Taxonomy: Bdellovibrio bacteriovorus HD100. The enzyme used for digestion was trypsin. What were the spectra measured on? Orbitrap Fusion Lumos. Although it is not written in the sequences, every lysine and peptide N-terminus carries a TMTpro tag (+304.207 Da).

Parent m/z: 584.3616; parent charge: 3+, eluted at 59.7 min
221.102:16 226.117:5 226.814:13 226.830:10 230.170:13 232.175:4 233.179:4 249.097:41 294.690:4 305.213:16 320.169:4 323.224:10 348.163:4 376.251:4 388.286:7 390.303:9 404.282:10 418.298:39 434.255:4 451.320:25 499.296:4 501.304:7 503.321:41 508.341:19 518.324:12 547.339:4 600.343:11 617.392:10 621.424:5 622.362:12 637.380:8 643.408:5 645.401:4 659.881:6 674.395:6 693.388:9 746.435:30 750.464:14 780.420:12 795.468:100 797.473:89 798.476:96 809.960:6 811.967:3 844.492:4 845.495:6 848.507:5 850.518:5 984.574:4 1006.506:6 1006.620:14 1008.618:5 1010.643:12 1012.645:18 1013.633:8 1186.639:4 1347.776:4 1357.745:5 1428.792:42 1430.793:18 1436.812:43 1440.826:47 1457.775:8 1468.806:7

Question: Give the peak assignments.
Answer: 451.32 -> y(1), 508.34 -> y(2), 637.38 -> y(3), 750.46 -> y(4), 503.32 -> y(6)++, 1347.78 -> y(9), 674.40 -> y(9)++, 404.28 -> b(1), 518.32 -> b(2), 617.39 -> b(3), 746.44 -> b(4), 845.50 -> b(5), 501.30 -> b(6)++, 622.36 -> b(8)++, 984.57 -> b(6)-NH3, 305.21 -> intact tag

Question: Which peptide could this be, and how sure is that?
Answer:
#1 VNVEVRLEGK (99%)

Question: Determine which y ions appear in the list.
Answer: y1, y2, y3, y4, y6 and y9.

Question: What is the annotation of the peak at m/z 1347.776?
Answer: The signal at m/z 1347.776 is annotated y(9): the last 9 residues (NVEVRLEGK), charge 1+.